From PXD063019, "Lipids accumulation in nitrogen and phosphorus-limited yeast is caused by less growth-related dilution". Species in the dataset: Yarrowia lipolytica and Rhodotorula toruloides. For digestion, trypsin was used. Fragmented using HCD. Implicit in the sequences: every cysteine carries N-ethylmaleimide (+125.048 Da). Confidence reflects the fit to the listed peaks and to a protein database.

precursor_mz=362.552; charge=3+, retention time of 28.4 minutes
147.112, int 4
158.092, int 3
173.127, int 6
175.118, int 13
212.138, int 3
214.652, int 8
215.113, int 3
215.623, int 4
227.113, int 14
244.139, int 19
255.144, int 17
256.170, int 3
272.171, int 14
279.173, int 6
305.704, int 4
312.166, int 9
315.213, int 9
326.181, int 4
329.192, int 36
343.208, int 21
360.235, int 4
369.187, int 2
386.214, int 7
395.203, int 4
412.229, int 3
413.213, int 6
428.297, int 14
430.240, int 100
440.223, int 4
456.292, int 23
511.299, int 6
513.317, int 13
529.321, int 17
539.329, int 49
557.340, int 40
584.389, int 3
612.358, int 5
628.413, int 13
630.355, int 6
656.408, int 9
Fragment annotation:
ion	m/z
y4	430.240
b5-18	539.329
b5	557.340
y3	329.192
b4	456.292
b3	343.208
b2	244.139
y2-17	255.144
b2-17	227.113
y2	272.171
a4	428.297
y1	175.118
a6	628.413
y3-17	312.166
b6	656.408
a3	315.213
y6	630.355
y4-17	413.213
y5-18	511.299
b5^2	279.173
b3-17	326.181
y4^2	215.623
y4-18	412.229
y1-17	158.092
Match: SRVITVTGPR
Estimated confidence: very strong, 99%
PTMs: none; Molecular formula: C46H84N16O14; Monoisotopic mass: 1084.6353 Da; Cleavages seen: 8 of 9; Order not fixed by the main ion series: S1-R2